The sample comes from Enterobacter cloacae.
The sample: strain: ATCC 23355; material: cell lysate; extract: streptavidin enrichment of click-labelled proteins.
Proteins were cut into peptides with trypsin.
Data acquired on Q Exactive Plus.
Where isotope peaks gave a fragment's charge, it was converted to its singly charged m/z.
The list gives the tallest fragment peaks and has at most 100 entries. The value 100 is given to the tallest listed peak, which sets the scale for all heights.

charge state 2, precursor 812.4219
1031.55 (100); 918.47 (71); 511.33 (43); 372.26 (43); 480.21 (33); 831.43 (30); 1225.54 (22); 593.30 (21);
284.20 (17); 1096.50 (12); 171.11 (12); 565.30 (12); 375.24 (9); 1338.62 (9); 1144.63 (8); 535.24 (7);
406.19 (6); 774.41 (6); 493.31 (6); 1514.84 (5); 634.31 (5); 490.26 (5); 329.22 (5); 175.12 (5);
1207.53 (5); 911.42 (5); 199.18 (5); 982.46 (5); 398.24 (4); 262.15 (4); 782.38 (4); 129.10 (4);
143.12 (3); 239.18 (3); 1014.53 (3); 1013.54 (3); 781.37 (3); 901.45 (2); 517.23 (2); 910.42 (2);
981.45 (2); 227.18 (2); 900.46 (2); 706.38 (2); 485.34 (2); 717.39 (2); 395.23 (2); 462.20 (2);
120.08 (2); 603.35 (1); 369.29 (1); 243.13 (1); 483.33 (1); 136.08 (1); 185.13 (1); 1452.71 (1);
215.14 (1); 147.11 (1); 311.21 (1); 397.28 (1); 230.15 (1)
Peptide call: KTVC[Trioxidation]IISGGNIDLSR, probability 0.90
PTMs: trioxidation on C4; Monoisotopic mass: 1622.8298 Da; Precursor mass error: -0.3 ppm; Explained intensity: 58%; Bond coverage: 13 of 14; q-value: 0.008; Residues whose order the peaks leave open: K1-T2
Fragment annotation:
- 175.12: y1
- 199.18: int II-CO
- 227.18: int II
- 230.15: b2
- 262.15: y2
- 311.21: b3-H2O
- 329.22: b3
- 375.24: y3
- 462.20: b4-H2O
- 480.21: b4
- 490.26: y4
- 565.30: a5
- 593.30: b5
- 603.35: y5
- 706.38: b6
- 717.39: y6
- 774.41: y7
- 831.43: y8
- 900.46: y9-H2O
- 901.45: y9-NH3
- 918.47: y9
- 1013.54: y10-H2O
- 1014.53: y10-NH3
- 1031.55: y10
- 1144.63: y11